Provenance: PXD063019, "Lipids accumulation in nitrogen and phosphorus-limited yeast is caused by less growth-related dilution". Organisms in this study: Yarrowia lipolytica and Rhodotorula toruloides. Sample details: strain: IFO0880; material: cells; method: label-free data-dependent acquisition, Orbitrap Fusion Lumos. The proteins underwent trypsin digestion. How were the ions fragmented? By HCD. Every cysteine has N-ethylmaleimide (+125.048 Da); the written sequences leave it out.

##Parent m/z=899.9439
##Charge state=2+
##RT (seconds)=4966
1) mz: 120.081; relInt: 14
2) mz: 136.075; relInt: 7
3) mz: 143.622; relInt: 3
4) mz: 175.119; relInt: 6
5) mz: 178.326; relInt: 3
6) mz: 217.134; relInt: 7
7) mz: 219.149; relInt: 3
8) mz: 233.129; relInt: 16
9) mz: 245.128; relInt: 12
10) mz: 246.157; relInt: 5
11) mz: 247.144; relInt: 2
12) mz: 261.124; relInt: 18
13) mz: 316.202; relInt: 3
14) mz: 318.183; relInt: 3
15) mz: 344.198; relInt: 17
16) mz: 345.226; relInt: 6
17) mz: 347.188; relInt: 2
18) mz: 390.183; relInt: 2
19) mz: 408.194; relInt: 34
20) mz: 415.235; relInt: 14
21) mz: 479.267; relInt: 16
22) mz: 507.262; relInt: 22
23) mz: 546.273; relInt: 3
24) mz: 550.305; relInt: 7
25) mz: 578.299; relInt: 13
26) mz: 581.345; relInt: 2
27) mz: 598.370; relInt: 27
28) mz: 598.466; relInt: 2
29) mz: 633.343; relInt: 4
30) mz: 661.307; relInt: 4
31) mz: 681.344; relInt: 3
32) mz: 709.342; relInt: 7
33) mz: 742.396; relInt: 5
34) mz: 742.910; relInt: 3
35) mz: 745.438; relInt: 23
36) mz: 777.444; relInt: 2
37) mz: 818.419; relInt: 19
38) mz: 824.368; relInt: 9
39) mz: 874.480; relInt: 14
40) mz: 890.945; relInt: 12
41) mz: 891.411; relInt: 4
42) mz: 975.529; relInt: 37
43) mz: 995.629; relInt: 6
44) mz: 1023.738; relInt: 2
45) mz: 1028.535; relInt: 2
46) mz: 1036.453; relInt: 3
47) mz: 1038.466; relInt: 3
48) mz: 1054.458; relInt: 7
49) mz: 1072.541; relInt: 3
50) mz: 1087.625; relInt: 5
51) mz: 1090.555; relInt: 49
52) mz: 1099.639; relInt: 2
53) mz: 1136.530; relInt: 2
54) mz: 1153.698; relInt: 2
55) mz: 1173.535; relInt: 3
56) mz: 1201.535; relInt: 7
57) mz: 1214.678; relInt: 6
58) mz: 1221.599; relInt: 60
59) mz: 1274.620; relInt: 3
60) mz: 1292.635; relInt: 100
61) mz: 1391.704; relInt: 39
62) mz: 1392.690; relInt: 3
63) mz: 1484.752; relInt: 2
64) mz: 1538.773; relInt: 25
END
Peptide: YPFVAMDTEFPGVVAR, probability 99%
Modifications: none | Elemental formula: C84H123N19O23S | Share of listed intensity explained: 91%
Identified fragments: 120.081 is immonium F; 136.075 is immonium Y; 175.119 is y1; 217.134 is int PF-CO; 219.149 is int FV-CO; 233.129 is a2; 245.128 is int PF; 246.157 is y2; 247.144 is int FV; 261.124 is b2; 318.183 is int FVA; 344.198 is int PFV; 345.226 is y3; 390.183 is b3-H2O; 408.194 is b3; 415.235 is int PFVA; 479.267 is y9-H2O++; 507.262 is b4; 546.273 is int PFVAM; 550.305 is a5; 578.299 is b5; 581.345 is y6-NH3; 598.370 is y6; 661.307 is int PFVAMD; 681.344 is a6; 709.342 is b6; 745.438 is y7; 818.419 is y15++; 824.368 is b7; 874.480 is y8; 890.945 is parent-H2O++; 975.529 is y9; 1036.453 is b9-H2O; 1054.458 is b9; 1072.541 is y10-H2O; 1090.555 is y10; 1173.535 is a10; 1201.535 is b10; 1221.599 is y11; 1274.620 is y12-H2O; 1292.635 is y12; 1391.704 is y13; 1538.773 is y14